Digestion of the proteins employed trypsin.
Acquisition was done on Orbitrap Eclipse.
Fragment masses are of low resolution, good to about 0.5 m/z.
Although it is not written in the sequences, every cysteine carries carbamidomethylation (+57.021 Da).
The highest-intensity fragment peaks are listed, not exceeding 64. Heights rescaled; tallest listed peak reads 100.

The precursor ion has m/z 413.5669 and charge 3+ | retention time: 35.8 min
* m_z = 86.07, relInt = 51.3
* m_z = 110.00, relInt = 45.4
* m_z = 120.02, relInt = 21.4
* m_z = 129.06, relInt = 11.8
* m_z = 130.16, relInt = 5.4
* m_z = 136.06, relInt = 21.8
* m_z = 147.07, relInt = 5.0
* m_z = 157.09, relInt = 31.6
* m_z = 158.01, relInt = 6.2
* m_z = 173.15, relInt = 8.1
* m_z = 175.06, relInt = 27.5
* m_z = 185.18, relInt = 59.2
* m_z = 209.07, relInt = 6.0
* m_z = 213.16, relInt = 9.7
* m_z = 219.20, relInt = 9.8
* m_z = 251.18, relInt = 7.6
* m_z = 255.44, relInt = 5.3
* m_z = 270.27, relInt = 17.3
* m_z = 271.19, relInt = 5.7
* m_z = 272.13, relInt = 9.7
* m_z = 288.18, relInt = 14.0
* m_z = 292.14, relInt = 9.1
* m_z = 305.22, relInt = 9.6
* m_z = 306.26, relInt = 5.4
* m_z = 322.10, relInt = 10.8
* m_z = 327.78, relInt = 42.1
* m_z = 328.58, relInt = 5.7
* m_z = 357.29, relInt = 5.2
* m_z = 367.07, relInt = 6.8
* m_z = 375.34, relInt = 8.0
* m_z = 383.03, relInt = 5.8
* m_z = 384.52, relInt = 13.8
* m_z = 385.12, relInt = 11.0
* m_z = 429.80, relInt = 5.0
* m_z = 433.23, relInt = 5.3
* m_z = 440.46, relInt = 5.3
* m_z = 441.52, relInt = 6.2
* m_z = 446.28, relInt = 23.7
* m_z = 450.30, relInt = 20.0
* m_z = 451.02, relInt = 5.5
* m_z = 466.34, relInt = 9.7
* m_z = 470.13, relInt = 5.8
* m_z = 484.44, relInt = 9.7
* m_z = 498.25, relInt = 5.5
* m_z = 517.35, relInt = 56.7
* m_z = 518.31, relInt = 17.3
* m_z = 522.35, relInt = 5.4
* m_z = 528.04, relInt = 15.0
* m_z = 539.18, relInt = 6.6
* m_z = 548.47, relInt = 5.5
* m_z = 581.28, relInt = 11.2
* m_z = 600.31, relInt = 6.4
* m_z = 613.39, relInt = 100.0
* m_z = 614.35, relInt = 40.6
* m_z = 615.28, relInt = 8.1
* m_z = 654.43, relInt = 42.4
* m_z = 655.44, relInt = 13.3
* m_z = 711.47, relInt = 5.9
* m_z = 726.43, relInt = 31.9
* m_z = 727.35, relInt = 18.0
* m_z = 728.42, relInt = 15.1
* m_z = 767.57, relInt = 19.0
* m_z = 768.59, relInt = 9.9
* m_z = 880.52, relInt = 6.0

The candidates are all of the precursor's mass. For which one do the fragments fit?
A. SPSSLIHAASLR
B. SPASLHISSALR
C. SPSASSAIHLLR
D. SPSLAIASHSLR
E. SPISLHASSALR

A
Totals of matched b and y ions: 16 for A, 7 for B, 8 for C, 10 for D and 9 for E.

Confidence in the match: 99%
Ions assigned: 86.07 (imm(L/I)); 110.00 (imm(H)); 157.09 (a2); 175.06 (y1); 185.18 (b2); 219.20 (y6+++); 270.27 (y2-H2O); 272.13 (b3); 288.18 (y2); 327.78 (y6++); 357.29 (y3-H2O); 384.52 (y7++); 446.28 (y4); 484.44 (y9++); 517.35 (y5); 518.31 (y5 isotope); 528.04 (y10++); 654.43 (y6); 655.44 (y6 isotope); 767.57 (y7); 768.59 (y7 isotope); 880.52 (y8)